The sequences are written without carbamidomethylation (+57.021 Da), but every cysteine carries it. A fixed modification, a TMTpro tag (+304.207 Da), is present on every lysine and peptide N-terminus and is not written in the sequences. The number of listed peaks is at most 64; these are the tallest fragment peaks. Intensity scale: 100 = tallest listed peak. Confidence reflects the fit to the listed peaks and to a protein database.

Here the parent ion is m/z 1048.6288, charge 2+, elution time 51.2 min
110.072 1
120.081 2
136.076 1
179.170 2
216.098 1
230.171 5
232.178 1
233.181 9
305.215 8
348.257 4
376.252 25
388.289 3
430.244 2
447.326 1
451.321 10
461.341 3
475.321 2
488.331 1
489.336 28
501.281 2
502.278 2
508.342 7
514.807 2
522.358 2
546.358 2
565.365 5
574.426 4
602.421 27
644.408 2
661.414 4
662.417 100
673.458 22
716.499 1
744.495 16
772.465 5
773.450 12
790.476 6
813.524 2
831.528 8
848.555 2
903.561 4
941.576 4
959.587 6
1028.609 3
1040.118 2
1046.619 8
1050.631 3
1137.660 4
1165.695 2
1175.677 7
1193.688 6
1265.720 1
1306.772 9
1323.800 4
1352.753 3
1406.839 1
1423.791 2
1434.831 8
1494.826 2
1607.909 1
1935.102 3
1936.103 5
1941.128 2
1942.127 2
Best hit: ALIAASQSFLQPGGK
Estimated confidence: very strong
Intensity explained: 86%
Backbone bonds with an ion: 14 of 14
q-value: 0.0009
From protein: Talin-1 (TLN1, Q9Y490)
Residues: 985-999
Specificity: one end was not made by the enzyme
Order not shown by the fragments: none
Explained peaks:
120.081: imm(F)
216.098: internal SQ
305.215: tag ion
348.257: a1
376.252: b1
451.321: y1
461.341: a2
489.336: b2
508.342: y2
565.365: y3
574.426: a3
602.421: b3
644.408: y4-H2O
662.417: y4
673.458: b4
716.499: a5
744.495: b5
773.450: y5-NH3
790.476: y5
813.524: b6-H2O
831.528: b6
903.561: y6
941.576: b7-H2O
959.587: b7
1028.609: b8-H2O
1040.118: p-NH3 2+
1046.619: b8
1050.631: y7
1137.660: y8
1165.695: a9
1175.677: b9-H2O
1193.688: b9
1265.720: y9
1306.772: b10
1352.753: y10
1406.839: a11
1423.791: y11
1434.831: b11
1494.826: y12
1607.909: y13

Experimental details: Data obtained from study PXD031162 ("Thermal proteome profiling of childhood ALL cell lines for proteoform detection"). Sample source (organism): Homo sapiens. Cells heated 3 min at 8 temperatures (41–63 °C), freeze-thaw lysis, soluble fraction digested with Lys-C/trypsin, TMTpro 16-plex labeled (two cell lines per set), HiRIEF fractionation (pI 3-10), nanoLC C18 on Q Exactive HF, DDA top5 HCD. Conditions of this sample: material: cells; health: childhood B cell precursor acute lymphoblastic leukemia; extract: soluble protein after heat treatment; fraction: 56. For digestion, trypsin was used. Mass spectrometer Q Exactive HF, fragmentation HCD.